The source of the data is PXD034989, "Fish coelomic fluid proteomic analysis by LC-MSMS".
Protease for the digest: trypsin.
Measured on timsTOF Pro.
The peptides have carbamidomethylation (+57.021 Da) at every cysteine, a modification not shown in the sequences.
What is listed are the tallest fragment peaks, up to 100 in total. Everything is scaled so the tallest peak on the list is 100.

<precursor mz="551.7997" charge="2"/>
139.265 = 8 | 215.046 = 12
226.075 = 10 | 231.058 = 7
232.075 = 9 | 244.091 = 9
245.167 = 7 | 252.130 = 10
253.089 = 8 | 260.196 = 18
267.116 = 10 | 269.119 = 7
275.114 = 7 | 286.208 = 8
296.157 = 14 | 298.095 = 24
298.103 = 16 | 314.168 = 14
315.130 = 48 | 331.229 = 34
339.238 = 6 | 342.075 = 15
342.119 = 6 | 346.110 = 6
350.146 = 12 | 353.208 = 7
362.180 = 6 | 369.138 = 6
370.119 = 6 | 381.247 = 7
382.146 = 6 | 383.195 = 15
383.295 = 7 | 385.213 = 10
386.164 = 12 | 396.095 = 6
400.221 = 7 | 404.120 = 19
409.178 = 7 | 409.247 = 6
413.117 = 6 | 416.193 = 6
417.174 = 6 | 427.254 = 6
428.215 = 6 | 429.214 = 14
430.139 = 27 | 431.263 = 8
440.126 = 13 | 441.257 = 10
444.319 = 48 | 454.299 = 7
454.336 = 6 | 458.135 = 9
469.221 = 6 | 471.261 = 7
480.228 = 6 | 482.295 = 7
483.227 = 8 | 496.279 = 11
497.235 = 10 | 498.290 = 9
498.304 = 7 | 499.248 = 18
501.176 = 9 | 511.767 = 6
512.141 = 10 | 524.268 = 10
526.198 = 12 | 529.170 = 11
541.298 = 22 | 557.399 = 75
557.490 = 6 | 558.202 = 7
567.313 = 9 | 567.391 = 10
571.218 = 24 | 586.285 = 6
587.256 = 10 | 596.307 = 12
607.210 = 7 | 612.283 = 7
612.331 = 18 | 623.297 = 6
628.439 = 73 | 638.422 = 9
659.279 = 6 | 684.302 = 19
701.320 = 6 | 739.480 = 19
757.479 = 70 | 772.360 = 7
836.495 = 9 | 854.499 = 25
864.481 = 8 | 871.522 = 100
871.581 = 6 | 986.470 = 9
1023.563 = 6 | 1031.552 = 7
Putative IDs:
1) ACNEALLALK [99%]
Modified residues: only the fixed ones
Calculated monoisotopic mass: 1101.5852 Da
Precursor error: -0.3 ppm
Matched intensity: 44%
Order not shown by the fragments: L9-K10
Assignments: 232.075 b2, 260.196 y2, 296.157 internal-EAL-H2O, 314.168 internal-EAL, 315.130 internal-NEA, 331.229 y3, 404.120 internal-CNE, 427.254 y8-H2O 2+, 428.215 internal-NEAL, 444.319 y4, 458.135 b4-NH3, 529.170 b5-NH3, 557.399 y5, 628.439 y6, 659.279 b6, 757.479 y7, 772.360 b7, 854.499 y8-NH3, 871.522 y8, 1031.552 y9